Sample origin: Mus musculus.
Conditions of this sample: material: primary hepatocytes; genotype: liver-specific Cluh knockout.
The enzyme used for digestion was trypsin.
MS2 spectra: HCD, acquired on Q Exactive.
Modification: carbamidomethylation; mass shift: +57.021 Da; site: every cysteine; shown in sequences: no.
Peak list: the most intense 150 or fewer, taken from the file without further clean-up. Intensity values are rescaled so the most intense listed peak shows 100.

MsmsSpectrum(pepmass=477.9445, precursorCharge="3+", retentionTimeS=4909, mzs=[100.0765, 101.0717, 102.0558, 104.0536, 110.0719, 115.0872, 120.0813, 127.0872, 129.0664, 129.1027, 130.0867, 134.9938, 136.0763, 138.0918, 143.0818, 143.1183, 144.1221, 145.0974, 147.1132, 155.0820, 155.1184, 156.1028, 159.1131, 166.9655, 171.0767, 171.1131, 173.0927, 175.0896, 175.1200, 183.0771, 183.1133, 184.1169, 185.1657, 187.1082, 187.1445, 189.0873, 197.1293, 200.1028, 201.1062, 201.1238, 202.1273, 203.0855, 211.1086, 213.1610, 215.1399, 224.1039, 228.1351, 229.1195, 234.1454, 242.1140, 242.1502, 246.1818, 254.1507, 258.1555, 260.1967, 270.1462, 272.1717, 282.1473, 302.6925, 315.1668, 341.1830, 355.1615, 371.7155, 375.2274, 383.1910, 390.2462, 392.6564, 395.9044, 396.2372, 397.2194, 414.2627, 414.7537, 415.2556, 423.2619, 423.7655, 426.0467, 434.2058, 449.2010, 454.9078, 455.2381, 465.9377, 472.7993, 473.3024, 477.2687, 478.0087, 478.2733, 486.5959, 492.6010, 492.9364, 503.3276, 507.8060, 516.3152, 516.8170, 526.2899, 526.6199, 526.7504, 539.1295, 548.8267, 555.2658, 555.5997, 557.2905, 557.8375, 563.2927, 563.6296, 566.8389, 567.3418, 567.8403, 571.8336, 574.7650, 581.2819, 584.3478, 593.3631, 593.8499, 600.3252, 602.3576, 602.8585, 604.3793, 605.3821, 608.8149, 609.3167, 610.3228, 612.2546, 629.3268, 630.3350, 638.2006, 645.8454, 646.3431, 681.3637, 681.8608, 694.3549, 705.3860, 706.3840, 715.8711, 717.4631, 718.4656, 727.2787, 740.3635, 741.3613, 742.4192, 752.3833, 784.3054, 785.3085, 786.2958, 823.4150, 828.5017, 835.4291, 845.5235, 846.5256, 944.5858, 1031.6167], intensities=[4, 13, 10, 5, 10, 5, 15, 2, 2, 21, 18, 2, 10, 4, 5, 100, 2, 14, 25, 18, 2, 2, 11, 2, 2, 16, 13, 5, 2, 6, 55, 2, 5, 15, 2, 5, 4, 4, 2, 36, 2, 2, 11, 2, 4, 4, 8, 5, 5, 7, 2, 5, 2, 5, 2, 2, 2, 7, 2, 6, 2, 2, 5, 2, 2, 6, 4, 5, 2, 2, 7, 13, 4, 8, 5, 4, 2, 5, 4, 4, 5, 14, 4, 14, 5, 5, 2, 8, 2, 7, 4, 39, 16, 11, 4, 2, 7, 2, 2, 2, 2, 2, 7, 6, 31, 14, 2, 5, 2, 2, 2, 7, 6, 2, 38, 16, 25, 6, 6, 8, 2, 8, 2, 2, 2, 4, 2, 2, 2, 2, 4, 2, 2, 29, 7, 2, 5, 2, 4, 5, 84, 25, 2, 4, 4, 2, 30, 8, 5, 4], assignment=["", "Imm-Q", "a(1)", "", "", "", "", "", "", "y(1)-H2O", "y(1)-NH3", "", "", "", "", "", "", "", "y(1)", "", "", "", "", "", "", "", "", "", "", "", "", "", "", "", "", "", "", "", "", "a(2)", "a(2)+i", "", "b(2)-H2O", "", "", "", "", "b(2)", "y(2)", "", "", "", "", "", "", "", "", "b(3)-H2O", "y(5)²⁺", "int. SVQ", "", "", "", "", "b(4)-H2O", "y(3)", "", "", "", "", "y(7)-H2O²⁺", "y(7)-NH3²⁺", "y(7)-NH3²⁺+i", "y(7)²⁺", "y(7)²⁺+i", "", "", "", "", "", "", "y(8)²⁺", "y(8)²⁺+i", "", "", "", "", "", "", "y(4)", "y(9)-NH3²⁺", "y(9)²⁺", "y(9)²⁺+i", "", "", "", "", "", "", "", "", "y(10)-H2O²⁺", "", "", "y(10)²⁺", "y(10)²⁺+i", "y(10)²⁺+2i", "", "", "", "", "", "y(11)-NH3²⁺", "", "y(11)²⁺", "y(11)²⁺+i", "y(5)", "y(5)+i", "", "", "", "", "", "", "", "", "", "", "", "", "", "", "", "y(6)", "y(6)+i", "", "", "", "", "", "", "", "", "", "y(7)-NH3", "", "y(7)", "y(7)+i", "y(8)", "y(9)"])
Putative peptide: EVATSVQLTLRSK 0.99
Mods: none | Chemical formula: C61H110N18O21 | Mass error: +1.7 ppm | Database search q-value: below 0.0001 | Source protein: Uricase (Uox, P25688) | Location: 42-54 | Taxon: Mus musculus | Stretches of unproven order: E1-V2